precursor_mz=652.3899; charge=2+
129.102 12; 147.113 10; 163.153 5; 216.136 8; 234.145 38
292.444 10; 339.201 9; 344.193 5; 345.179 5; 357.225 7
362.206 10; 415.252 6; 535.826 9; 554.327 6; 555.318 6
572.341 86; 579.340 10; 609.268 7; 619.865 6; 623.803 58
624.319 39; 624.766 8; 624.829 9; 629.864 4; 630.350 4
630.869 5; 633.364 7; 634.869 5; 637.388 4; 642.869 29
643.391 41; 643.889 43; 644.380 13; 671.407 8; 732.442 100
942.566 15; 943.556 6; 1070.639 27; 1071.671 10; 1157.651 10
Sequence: SLRYLVPLQSK
Match confidence: very high
Chemical formula: C60H102N16O16
Calculated monoisotopic mass: 1302.7660 Da
Error: -0.6 ppm
Backbone bonds with an ion: 7 of 10
Residues whose order the peaks leave open: S1-R3, Y4-L5
Assignments:
b6 732.44
y5 572.34
p-NH3++ 643.89
p-H2O++ 643.39
y2 234.15
b9 1070.64
b8 942.57
y1-H2O 129.10
b10 1157.65
y3 362.21
y1 147.11
b10++ 579.34
b9++ 535.83
internal PLQ 339.20
y6 671.41
y2-H2O 216.14
b5 633.36
b3 357.23
b7++ 415.25
y5-H2O 554.33
y5-NH3 555.32
y3-NH3 345.18
y3-H2O 344.19

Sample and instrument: Sample details: run type: standard. Fragmentation technique: HCD. Material: synthetic peptides.